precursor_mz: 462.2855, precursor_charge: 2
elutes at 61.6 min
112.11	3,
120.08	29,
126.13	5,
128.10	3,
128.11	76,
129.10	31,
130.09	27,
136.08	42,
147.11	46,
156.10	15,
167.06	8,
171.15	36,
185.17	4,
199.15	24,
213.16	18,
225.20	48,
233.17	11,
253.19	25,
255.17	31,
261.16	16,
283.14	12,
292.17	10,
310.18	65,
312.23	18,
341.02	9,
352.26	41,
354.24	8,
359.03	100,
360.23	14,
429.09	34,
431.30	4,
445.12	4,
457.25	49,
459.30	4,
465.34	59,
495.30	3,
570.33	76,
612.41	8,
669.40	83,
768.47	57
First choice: [Acetyl]-IVVLFYK [99%]
Monoisotopic mass: 922.5528 Da | Mass error: +4.0 ppm | Matched intensity: 68% | Neutral mass: 922.556 Da | Order not shown by the fragments: none
Fragment assignments:
120.08 → imm(F)
128.11 → a1
129.10 → y1-H2O
130.09 → y1-NH3
136.08 → imm(Y)
147.11 → y1
156.10 → b1
171.15 → int(VV-CO)
185.17 → int(VL-CO)
199.15 → int(VV)
213.16 → int(VL)
233.17 → int(LF-CO)
255.17 → b2
261.16 → int(LF)
292.17 → y2-H2O
310.18 → y2
312.23 → int(VVL)
354.24 → b3
360.23 → int(VLF)
457.25 → y3
459.30 → int(VVLF)
570.33 → y4
669.40 → y5
768.47 → y6

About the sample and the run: The sample material stems from Homo sapiens. The proteins underwent trypsin digestion. These are HCD spectra.